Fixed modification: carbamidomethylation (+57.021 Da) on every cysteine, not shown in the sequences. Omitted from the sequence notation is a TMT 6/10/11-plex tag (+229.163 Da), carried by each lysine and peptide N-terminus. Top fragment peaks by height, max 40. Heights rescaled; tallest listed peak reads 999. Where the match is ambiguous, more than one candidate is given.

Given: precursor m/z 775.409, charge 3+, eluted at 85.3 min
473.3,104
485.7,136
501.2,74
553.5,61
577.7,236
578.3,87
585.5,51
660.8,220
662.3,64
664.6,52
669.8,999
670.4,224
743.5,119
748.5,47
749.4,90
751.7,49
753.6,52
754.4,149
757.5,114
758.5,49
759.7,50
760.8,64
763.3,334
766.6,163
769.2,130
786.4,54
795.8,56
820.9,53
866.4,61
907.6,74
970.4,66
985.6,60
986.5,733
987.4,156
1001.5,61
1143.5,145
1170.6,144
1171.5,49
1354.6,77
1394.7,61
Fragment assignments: 473.3 y2, 786.4 y5, 970.4 y7, 485.7 y7++, 577.7 y9++, 669.8 y11++, 986.5 b8, 1170.6 b10, 1354.6 b12, 660.8 y11-H2O++, 760.8 b14-H2O++, 987.4 b8 M+1, 1171.5 b10 M+1
First choice: MGPSSSPIPSPSPSPTDPK - fairly confident
Modifications: only the fixed ones; Monoisotopic mass: 2323.2135 Da; Share of listed intensity explained: 55%; Backbone bonds with an ion: 5 of 18; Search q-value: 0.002; Protein: Protein kinase C gamma type (PRKCG, P05129); Position in protein: 317-335; Species: Homo sapiens

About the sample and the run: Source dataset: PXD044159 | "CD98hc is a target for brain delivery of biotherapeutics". Organism: Homo sapiens. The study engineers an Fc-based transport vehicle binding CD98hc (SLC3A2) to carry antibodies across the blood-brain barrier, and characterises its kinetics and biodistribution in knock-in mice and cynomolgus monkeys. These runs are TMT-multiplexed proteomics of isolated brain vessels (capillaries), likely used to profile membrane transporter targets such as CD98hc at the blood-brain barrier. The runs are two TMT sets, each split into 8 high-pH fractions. The protein sample was treated with trypsin for digestion. Instrument: Orbitrap Fusion, CID. Fragment masses are of low resolution, good to about 0.5 m/z.